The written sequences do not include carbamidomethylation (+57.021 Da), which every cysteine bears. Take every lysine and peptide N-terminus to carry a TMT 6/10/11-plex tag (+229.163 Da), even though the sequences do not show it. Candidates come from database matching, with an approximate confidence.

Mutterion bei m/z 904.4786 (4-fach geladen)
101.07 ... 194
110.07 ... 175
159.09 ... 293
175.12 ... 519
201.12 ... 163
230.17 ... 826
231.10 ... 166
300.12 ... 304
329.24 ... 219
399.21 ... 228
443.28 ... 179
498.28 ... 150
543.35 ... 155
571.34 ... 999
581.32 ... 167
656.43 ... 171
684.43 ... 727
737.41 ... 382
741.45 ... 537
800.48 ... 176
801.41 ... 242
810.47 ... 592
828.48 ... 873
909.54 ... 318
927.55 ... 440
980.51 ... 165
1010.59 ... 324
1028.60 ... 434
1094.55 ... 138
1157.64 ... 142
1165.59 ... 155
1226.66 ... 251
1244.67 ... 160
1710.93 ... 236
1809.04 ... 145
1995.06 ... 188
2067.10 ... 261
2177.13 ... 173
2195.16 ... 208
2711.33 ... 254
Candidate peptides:
1. VNQIGSVTESLQACKLAQANGWGVM[Oxidation]VSHR 85%
2. VNQIGSVTESIQACKLAQSNGWGVMVSHR 15%
Mods: oxidation on M25
Chemical formula: C149[13C]8H258N44[15N]2O47S2
Calculated mass: 3613.8863 Da
Backbone bonds with an ion: 14 of 28
Source protein: Alpha-enolase (ENO1, P06733)
Protein positions: 344-372
Organism: Homo sapiens
Measured neutral mass: 3613.885 Da
Ion assignments (first sequence):
101.07 ... 194 (immonium Q)
110.07 ... 175 (immonium H)
159.09 ... 293 (immonium W)
175.12 ... 519 (y1)
201.12 ... 163 (int(VT))
230.17 ... 826 (intact tag)
231.10 ... 166 (int(TE))
300.12 ... 304 (unassigned)
329.24 ... 219 (b1)
399.21 ... 228 (y3)
443.28 ... 179 (b2)
498.28 ... 150 (y4)
543.35 ... 155 (a3)
571.34 ... 999 (b3)
581.32 ... 167 (y5-CH4SO)
656.43 ... 171 (a4)
684.43 ... 727 (b4)
737.41 ... 382 (y7-CH4SO)
741.45 ... 537 (b5)
800.48 ... 176 (a6)
801.41 ... 242 (y7)
810.47 ... 592 (b6-H2O)
828.48 ... 873 (b6)
909.54 ... 318 (b7-H2O)
927.55 ... 440 (b7)
980.51 ... 165 (y9-CH4SO)
1010.59 ... 324 (b8-H2O)
1028.60 ... 434 (b8)
1094.55 ... 138 (y10-CH4SO)
1157.64 ... 142 (b9)
1165.59 ... 155 (y11-CH4SO)
1226.66 ... 251 (b10-H2O)
1244.67 ... 160 (b10)
1710.93 ... 236 (unassigned)
1809.04 ... 145 (unassigned)
1995.06 ... 188 (y16-CH4SO)
2067.10 ... 261 (unassigned)
2177.13 ... 173 (unassigned)
2195.16 ... 208 (unassigned)
2711.33 ... 254 (unassigned)

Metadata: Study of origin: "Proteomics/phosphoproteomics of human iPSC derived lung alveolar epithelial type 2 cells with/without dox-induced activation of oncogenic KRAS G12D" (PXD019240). The sample comes from Homo sapiens. Sample details: strain: iPSC line with NKX2-1 GFP and SFTPC tdTomato reporters; material: iPSC-derived alveolar epithelial type 2 cells; genotype: doxycycline-inducible KRAS G12D in AAVS1; extract: whole proteome; tmt mix: doxycycline vs vehicle. The proteins had been digested by trypsin. Acquired on Q Exactive HF-X. Note that fragments of known charge are reported as if singly charged.